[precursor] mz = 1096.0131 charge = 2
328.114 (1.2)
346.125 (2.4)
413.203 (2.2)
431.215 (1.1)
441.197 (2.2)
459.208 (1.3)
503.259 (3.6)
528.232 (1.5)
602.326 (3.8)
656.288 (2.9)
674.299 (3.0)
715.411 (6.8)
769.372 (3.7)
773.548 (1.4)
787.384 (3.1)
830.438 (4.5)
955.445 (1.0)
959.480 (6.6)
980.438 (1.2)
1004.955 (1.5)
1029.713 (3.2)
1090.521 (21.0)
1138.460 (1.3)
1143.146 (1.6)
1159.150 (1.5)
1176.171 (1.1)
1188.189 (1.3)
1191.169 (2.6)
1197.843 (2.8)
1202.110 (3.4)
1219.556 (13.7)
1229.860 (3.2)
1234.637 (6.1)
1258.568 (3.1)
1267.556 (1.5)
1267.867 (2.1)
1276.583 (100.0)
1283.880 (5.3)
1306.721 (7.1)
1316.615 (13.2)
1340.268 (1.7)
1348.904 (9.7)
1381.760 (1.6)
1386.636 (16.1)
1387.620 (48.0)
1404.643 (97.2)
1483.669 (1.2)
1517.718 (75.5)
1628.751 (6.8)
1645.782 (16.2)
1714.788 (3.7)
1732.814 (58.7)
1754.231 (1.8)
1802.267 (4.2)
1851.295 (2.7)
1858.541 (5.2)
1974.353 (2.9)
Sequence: ETDISQIQGEMEDIVQEAR
Conf.: confident
Alternatives: n/a
Modified residues: none
Molecular formula: C89H147N25O37S
Theoretical neutral mass: 2190.0110 Da
Backbone bonds with an ion: 13 of 18
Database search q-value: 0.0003
Termini: one end was not made by the enzyme
Interpreted peaks: y11+ (1276.583); y12+ (1404.643); y13+ (1517.718); y15+ (1732.814); y12-NH3+ (1387.620); y9+ (1090.521); y14+ (1645.782); y12-H2O+ (1386.636); y10+ (1219.556); y14-NH3+ (1628.751); y6+ (715.411); y8+ (959.480); y7+ (830.438); y5+ (602.326); b7-H2O+ (769.372); y4+ (503.259); y11-H2O+ (1258.568); b7+ (787.384); b6+ (674.299); b6-H2O+ (656.288); b3+ (346.125); b4-H2O+ (441.197); b5-H2O+ (528.232); b4+ (459.208); b3-H2O+ (328.114); a4+ (431.215); b9-NH3+ (955.445)

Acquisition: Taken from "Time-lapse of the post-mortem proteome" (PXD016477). The origin of the sample is Mus musculus. The sample: strain: CBB6F1; material: mandible (dentary); genotype: wild type; treatment: post-mortem at 21 °C; time: 24 h post-mortem. Proteolysis was carried out with trypsin. Tandem mass spectra were obtained on Q Exactive.